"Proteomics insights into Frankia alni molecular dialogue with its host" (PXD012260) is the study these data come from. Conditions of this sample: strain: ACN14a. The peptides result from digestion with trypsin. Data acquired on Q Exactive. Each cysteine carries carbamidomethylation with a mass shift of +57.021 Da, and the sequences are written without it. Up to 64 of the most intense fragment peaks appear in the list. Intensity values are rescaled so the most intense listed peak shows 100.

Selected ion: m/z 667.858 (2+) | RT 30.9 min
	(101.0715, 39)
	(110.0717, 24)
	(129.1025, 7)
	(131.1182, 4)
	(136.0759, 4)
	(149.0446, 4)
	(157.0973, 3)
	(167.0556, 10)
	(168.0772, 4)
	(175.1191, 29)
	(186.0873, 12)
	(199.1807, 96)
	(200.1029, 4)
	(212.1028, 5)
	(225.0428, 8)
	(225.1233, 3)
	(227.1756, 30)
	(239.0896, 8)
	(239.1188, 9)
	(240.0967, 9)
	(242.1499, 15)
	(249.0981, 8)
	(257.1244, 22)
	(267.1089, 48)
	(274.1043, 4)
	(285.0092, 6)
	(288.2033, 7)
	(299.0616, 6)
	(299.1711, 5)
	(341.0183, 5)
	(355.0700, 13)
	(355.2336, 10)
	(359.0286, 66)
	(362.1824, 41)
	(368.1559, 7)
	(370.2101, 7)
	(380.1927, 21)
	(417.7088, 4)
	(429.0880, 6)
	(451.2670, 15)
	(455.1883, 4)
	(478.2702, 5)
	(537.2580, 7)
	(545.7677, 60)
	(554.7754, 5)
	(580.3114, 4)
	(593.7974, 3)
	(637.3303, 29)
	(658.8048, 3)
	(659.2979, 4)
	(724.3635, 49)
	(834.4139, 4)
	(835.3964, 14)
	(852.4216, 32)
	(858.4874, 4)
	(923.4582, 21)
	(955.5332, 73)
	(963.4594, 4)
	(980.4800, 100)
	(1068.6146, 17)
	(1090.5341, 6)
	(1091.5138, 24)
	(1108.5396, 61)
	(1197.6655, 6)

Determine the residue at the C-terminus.
Arginine, written R.

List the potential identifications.
IIQGAQSGEYLR (confident, 99%)

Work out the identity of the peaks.
175.1191 y1 +R, 288.2033 y2 +L, 451.2670 y3 +Y, 580.3114 y4 +E, 637.3303 y5 +G, 724.3635 y6 +S, 852.4216 y7 +Q, 923.4582 y8 +A, 980.4800 y9 +G, 1108.5396 y10 +Q, 554.7754 y10^2+, 227.1756 b2 +II, 355.2336 b3 +Q, 834.4139 y7-18, 835.3964 y7-17, 417.7088 y7-18^2+, 963.4594 y9-17, 1090.5341 y10-18, 1091.5138 y10-17, 545.7677 y10-18^2+, 199.1807 a2, 186.0873 internal-QG, 200.1029 internal-AQ, 242.1499 internal-IQ, 257.1244 internal-QGA, 274.1043 internal-SGE, 299.1711 internal-IQG, 370.2101 internal-IQGA, 101.0715 imm Q, 136.0759 imm Y
Probable second peptide in the scan: HEIPGGQLTNLR [z=2] - 267.1089 b2, 380.1927 b3, 955.5332 y9, 1068.6146 y10, 1197.6655 y11